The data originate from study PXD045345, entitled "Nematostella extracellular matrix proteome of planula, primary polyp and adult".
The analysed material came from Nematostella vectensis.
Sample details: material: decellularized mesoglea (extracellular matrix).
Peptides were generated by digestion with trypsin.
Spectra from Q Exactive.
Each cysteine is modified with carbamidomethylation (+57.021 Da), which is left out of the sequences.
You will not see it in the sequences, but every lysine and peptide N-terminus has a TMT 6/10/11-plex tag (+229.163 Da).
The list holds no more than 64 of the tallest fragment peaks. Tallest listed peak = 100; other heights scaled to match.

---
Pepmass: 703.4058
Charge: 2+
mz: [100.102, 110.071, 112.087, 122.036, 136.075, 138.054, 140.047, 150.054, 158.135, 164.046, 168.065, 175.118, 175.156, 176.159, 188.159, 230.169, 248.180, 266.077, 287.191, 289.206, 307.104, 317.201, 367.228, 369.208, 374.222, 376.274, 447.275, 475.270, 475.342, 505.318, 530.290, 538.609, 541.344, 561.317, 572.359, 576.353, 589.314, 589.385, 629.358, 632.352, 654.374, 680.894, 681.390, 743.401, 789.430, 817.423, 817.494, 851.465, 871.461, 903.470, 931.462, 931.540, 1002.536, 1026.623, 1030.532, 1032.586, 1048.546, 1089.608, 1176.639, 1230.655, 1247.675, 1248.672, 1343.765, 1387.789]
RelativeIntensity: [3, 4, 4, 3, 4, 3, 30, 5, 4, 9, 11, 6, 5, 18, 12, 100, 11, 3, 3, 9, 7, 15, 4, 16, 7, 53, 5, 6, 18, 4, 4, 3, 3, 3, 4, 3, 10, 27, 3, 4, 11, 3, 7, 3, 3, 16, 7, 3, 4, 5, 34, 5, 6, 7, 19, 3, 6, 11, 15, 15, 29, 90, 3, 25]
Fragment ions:
  230.169 cleaved tag
  376.274 y1
  931.462 b7
  589.385 y3
  1030.532 b8
  475.342 y2
  817.423 b6
  317.201 b1
  1089.608 y8
  589.314 b4
  289.206 a1
  374.222 b2
  817.494 y5
  475.270 b3
  1002.536 a8
  447.275 a3
  931.540 y6
  903.470 a7
  572.359 y3-NH3
  1032.586 y7
  789.430 a6
  561.317 a4
Assignment: SGTNDINVK
Certainty: 0.99
Mods: only the fixed ones | Explained intensity: 47% | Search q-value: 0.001 | Source protein: Dipeptidyl-peptidase IV (NEMVEDRAFT_v1g197301, A7RHS0) | Precursor neutral mass: 1404.797 Da